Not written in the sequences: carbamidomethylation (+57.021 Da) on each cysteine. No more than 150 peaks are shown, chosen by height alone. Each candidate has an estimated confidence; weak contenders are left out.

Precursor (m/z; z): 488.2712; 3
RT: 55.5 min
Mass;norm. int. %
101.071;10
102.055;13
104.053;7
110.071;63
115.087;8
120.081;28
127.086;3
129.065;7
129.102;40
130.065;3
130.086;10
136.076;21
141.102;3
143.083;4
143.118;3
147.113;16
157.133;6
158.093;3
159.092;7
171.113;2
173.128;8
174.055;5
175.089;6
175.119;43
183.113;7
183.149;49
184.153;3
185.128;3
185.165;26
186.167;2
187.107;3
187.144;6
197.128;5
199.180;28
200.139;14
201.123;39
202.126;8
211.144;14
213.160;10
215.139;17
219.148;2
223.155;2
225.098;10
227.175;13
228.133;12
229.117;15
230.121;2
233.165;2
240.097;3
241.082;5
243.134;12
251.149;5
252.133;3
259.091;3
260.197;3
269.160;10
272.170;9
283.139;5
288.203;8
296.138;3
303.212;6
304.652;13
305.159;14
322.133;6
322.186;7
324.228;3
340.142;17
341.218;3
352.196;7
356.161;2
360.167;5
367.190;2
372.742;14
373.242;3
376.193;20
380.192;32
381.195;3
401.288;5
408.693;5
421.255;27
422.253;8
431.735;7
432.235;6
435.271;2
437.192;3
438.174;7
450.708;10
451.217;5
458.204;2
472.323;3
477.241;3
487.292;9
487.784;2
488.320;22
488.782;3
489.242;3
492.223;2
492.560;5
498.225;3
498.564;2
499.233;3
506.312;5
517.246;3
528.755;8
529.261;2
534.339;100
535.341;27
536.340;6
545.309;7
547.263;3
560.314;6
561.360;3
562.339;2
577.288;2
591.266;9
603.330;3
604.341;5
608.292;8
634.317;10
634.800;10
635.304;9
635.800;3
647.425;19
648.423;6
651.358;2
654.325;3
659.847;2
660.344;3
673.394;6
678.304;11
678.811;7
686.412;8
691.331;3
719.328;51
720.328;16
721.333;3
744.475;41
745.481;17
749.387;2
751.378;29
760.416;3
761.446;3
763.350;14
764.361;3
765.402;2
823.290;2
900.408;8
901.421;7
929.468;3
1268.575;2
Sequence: AMHPPGQPIIVFR [high, 99%]
Modified residues: none | Chemical formula: C68H107N19O15S | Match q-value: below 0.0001 | Order not fixed by the main ion series: A1-H3, P5-G6
Explained peaks:
175.119  y1
322.186  y2
421.255  y3
534.339  y4
647.425  y5
744.475  y6
372.742  y6 2+
562.339  y10 2+
340.142  b3
437.192  b4
591.266  b6
296.138  b6 2+
719.328  b7
360.167  b7 2+
408.693  b8 2+
929.468  b9
158.093  y1-NH3
305.159  y2-NH3
322.133  b3-H2O
175.089  a2
691.331  a7
252.133  PPG internal
283.139  PGQ internal
324.228  PII internal
380.192  PPGQ internal
477.241  PPGQP internal
101.071  Q immonium
104.053  M immonium
110.071  H immonium
120.081  F immonium
373.242  y6 2+ isotope
381.195  PPGQ internal isotope
535.341  y4 isotope
536.340  y4 2nd isotope
648.423  y5 isotope
720.328  b7 isotope
721.333  b7 2nd isotope
745.481  y6 isotope

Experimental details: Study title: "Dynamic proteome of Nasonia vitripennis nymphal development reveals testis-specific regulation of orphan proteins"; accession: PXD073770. The sample analysed here came from Nasonia vitripennis. Digestion protease: trypsin. MS/MS acquired on Q Exactive HF.